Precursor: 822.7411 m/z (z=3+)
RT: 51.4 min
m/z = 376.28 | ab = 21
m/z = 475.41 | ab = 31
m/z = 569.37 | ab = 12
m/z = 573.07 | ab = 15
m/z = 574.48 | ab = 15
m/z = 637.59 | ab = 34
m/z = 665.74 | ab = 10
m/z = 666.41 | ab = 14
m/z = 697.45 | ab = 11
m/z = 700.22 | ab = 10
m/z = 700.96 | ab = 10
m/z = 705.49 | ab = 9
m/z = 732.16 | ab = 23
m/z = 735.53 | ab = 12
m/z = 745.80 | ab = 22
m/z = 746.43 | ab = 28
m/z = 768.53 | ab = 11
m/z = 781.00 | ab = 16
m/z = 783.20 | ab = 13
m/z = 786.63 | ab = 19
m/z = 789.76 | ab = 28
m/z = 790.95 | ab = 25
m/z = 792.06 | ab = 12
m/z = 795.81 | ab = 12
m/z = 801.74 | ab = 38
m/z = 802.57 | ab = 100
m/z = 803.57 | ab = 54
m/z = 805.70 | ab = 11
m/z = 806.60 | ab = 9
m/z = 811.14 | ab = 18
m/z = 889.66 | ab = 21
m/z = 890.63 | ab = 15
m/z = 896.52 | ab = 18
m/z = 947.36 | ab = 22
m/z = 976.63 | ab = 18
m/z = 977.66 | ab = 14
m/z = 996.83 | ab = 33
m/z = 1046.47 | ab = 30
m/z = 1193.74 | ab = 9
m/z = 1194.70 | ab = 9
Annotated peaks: y1 +K[TMT6plex] 376.28, y2 +V 475.41, y3 +V 574.48, y4 +M 705.49, y5 +P 802.57, y6 +S 889.66, y7 +S 976.63, y9 +GC[Carbamidomethyl] 1193.74, y11++ +M[Oxidation]E 735.53, b3 +[TMT6plex]-AMH 569.37, b4 +Q 697.45, b5 +A 768.53, b6 +Q 896.52, b8++ +TM[Oxidation] 573.07, b9++ +E 637.59, b10++ +G 665.74, b11++ +C[Carbamidomethyl] 745.80, b12++ +S 789.76, b15++ +SPM 947.36, b16++ +V 996.83, b17++ +V 1046.47, y5 isotope 803.57, y6 isotope 890.63, y7 isotope 977.66
Candidate sequences:
#1 [TMT6plex]-AMHQAQTM[Oxidation]EGC[Carbamidomethyl]SSPMVVK[TMT6plex]: 99%
Modified residues: a TMT 6/10/11-plex tag on the N-terminus, oxidation on M8, carbamidomethylation on C11 and a TMT 6/10/11-plex tag on K18; Chemical formula: C96[13C]8H174N26[15N]2O32S4; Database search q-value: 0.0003; Measured neutral mass: 2465.201 Da; Order taken from the database: A1-H3

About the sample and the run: Taxon: Homo sapiens. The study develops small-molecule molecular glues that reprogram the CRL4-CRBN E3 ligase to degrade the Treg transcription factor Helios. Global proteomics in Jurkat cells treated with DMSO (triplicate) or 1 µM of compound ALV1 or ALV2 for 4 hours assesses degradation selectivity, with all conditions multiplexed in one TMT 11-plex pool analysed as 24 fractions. Experimental condition: run type: fraction series; strain: Jurkat; material: cells; health: T-cell acute lymphoblastic leukemia cell line; time: 4 hours; tmt channels: vehicle (DMSO) x3, ALV1 1 µM, ALV2 1 µM; fraction: 13. Digest: trypsin. Acquired on Orbitrap Fusion Lumos with CID. The fragment scans are low resolution (about ±0.5 m/z).